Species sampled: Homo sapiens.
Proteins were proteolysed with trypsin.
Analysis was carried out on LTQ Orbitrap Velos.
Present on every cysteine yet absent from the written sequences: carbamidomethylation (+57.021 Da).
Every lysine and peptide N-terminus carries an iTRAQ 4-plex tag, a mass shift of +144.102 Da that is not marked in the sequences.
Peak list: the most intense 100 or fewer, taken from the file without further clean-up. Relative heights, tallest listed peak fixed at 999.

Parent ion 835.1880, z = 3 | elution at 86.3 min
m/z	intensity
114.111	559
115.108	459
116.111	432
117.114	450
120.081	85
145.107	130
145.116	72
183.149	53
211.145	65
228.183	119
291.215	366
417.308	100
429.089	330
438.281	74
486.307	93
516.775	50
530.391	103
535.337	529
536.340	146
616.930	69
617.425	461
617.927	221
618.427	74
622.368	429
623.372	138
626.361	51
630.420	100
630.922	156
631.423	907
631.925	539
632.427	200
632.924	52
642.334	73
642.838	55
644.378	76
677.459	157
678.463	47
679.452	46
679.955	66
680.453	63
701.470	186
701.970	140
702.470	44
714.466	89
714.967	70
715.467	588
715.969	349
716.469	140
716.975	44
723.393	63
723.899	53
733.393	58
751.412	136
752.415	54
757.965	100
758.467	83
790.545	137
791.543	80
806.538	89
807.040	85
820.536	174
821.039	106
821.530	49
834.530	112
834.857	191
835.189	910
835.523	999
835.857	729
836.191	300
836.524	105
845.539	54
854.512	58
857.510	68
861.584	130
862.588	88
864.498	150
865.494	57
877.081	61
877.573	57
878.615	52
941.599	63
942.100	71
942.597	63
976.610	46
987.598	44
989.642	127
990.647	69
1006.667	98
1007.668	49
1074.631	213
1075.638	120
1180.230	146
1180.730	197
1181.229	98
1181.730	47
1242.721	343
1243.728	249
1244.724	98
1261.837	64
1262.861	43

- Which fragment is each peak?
  y1	291.215
y2	438.281
y3	535.337
y4	622.368
y5	751.412
y6	864.498
y8	1074.631
y10	1242.721
y11 2+	757.965
y13 2+	857.510
y15 2+	987.598
b1	417.308
b2	530.391
b3	677.459
b4	790.545
b5	861.584
b6	989.642
b7	1261.837
b7 2+	631.423
b8 2+	679.955
b9 2+	715.467
b11 2+	820.536
b12 2+	877.081
b13 2+	941.599
y5-H2O	733.393
b14-NH3 2+	976.610
parent 3+	835.189
internal PL-CO	183.149
internal PL	211.145
F immonium	120.081
reporter ion	114.111
reporter ion	115.108
reporter ion	116.111
reporter ion	117.114
y3 iso1	536.340
y4 iso1	623.372
b7 2+ iso1	631.925
b7 2+ iso2	632.427
b7 2+ iso3	632.924
b3 iso1	678.463
b8 2+ iso1	680.453
b9 2+ iso1	715.969
b9 2+ iso2	716.469
b9 2+ iso3	716.975
y5 iso1	752.415
y11 2+ iso1	758.467
b4 iso1	791.543
b11 2+ iso1	821.039
parent 3+ iso1	835.523
parent 3+ iso2	835.857
parent 3+ iso3	836.191
b5 iso1	862.588
y6 iso1	865.494
b13 2+ iso1	942.100
b13 2+ iso2	942.597
b6 iso1	990.647
y8 iso1	1075.638
y10 iso1	1243.728
y10 iso2	1244.724

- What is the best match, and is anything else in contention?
  KIFLAQKPAPLLESPFK [very strong, 99%]